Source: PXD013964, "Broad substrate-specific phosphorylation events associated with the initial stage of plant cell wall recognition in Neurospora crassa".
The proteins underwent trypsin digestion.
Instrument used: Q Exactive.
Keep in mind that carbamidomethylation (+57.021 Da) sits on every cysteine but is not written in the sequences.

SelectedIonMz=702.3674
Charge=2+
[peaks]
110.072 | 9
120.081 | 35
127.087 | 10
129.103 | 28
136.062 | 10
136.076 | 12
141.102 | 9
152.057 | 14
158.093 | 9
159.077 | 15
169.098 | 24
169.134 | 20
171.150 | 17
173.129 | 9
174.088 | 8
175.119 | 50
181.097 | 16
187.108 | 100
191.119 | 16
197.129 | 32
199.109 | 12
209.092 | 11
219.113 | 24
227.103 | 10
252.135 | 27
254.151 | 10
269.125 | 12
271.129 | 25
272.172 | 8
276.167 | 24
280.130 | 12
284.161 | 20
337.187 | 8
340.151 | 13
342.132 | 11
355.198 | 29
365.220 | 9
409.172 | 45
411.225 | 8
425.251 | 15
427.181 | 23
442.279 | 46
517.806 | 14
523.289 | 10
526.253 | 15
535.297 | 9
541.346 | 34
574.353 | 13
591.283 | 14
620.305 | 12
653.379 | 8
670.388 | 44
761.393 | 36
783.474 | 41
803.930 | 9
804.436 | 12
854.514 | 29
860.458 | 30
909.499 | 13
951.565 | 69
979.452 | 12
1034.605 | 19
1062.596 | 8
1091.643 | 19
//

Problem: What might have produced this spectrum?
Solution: ASIT(+79.97)PAIEVPAVR
Assignment confidence: 99%
Lower-ranked matches: none

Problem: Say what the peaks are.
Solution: {"y1-NH3": 158.09, "b2": 159.08, "y1": 175.12, "b3-H2O": 254.15, "b4-H3PO4": 355.20, "PAIE internal": 411.23, "y4-NH3": 425.25, "y4": 442.28, "y10-H3PO4^2": 517.81, "b6-H3PO4": 523.29, "y5": 541.35, "y11-H3PO4^2": 574.35, "parent-H3PO4^2": 653.38, "y6": 670.39, "y7": 783.47, "y8": 854.51, "y9": 951.57, "y10-H3PO4": 1034.61}

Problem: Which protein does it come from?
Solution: GTP binding protein (bud4, U9W4W6), residues 604 to 616.

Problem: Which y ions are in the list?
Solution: y1, y4, y5, y6, y7, y8 and y9.

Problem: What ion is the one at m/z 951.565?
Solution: The ion observed at m/z 951.565 is y9. It represents the last 9 residues (PAIEVPAVR), charge 1+.